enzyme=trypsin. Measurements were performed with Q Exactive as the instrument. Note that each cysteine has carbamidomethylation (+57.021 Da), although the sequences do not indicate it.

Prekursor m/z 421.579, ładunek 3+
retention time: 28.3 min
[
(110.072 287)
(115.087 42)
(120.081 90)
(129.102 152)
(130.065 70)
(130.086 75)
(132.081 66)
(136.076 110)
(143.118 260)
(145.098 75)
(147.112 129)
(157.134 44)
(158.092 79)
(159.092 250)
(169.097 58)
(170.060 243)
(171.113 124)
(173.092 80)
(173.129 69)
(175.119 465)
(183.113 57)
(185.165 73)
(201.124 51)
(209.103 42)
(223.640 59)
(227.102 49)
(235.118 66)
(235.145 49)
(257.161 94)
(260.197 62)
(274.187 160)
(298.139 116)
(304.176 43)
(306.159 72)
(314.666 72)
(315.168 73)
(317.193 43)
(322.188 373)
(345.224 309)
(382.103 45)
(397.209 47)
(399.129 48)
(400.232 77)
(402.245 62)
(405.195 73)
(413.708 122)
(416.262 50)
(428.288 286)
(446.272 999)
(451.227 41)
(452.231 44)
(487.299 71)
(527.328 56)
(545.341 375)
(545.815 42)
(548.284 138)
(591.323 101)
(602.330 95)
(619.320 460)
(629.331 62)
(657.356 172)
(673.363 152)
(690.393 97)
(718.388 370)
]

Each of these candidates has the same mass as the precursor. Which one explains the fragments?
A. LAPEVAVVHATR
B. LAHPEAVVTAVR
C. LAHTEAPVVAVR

The answer is B. b and y ions that find a matching peak: 1 for A, 10 for B and 4 for C.

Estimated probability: 0.99
Fragment ions:
  110.072 H immonium
  143.118 int(AV-28)
  145.098 int(TA-28)
  157.134 a2
  158.092 y1-17
  171.113 int(AV)
  173.092 int(TA)
  173.129 int(VT-28)
  175.119 y1
  183.113 int(VT-18)
  201.124 int(VT)
  209.103 int(AH)
  223.640 y4^2
  227.102 int(PE)
  235.118 int(HP)
  257.161 y2-17
  274.187 y2
  298.139 int(PEA)
  304.176 b3-18
  306.159 int(AHP)
  322.188 b3
  345.224 y3
  397.209 int(PEAV)
  446.272 y4
  527.328 y5-18
  545.341 y5
  548.284 b5
  591.323 a6
  619.320 b6
  690.393 a7
  718.388 b7